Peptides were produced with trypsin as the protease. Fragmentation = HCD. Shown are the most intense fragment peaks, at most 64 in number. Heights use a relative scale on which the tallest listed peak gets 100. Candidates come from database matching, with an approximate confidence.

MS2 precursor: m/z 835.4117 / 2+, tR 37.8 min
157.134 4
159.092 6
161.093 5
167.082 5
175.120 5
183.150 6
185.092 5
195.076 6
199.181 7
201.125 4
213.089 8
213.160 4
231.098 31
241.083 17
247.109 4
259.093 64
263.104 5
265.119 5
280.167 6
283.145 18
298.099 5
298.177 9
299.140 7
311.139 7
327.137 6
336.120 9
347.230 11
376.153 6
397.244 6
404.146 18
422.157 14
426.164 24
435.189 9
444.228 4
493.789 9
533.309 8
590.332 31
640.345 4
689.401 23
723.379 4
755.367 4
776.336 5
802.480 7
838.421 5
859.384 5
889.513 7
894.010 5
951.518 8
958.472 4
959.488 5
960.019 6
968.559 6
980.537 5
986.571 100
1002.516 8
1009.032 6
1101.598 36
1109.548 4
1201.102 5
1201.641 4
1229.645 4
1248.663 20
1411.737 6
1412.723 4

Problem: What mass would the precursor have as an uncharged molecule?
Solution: The value is 1668.809 Da, the product of (m/z − 1.00728) and 2.

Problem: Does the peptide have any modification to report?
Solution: No, there is none to report.

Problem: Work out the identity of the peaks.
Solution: 347.230 [y3] | 533.309 [y4] | 590.332 [y5] | 689.401 [y6] | 802.480 [y7] | 889.513 [y8] | 986.571 [y9] | 493.789 [y9++] | 1101.598 [y10] | 1248.663 [y11] | 1411.737 [y12] | 259.093 [b2] | 422.157 [b3] | 968.559 [y9-H2O] | 241.083 [b2-H2O] | 404.146 [b3-H2O] | 231.098 [a2] | 167.082 [int. PS-H2O] | 185.092 [int. PS] | 201.125 [int. SI] | 213.089 [int. DP] | 213.160 [int. IV] | 263.104 [int. FD] | 280.167 [int. PSI-H2O] | 283.145 [int. YF-CO] | 298.177 [int. PSI] | 311.139 [int. YF] | 397.244 [int. PSIV] | 426.164 [int. YFD] | 444.228 [int. VGWT] | 640.345 [int. PSIVGW] | 159.092 [immonium W]

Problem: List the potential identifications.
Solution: EEYFDPSIVGWTVK, probability 99%

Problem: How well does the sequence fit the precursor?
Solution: The mass error is +3.2 ppm, as the calculated m/z is 835.4090.